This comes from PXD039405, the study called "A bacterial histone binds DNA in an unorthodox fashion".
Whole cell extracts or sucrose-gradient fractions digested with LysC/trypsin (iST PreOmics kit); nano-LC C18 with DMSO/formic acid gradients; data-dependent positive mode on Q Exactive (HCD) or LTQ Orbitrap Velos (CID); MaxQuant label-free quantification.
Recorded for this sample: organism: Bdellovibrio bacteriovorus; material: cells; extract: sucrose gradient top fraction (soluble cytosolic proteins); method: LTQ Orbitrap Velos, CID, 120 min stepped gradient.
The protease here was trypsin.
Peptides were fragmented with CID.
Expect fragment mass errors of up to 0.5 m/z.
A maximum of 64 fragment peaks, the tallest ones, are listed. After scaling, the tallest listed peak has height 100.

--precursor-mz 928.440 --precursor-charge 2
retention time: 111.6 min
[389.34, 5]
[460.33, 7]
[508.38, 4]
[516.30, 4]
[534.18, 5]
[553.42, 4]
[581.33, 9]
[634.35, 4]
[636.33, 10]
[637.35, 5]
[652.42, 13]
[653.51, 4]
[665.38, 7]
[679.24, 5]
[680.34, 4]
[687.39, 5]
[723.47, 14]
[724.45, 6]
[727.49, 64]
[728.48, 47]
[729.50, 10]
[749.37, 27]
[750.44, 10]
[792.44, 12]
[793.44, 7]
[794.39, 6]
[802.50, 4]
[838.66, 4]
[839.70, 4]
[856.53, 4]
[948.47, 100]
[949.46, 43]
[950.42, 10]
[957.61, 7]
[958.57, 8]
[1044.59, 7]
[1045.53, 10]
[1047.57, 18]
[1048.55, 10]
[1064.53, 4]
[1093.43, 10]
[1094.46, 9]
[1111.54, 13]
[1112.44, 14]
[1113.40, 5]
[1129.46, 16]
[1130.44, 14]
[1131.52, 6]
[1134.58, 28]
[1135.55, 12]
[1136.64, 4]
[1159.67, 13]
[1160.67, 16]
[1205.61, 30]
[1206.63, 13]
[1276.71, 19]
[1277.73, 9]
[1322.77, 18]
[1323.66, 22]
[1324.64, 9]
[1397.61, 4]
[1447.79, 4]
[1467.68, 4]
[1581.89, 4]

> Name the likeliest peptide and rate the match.
* GTM(+15.99)DIYDSTEPGLALTR - 0.99

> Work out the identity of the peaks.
[(389.34, "y3"), (460.33, "y4"), (516.30, "b5-H2O"), (534.18, "b5"), (679.24, "b6-H2O"), (727.49, "y7"), (838.66, "y8-H2O"), (856.53, "y8"), (957.61, "y9"), (1044.59, "y10"), (1111.54, "b10-H2O"), (1129.46, "b10"), (1130.44, "b10 iso1"), (1159.67, "y11"), (1322.77, "y12"), (1467.68, "b14")]

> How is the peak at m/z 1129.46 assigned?
m/z 1129.46: b10, the first 10 residues (GTMDIYDSTE), charge 1+.

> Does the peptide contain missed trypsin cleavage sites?
No.

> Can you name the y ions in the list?
y3, y4, y7, y8, y9, y10, y11 and y12.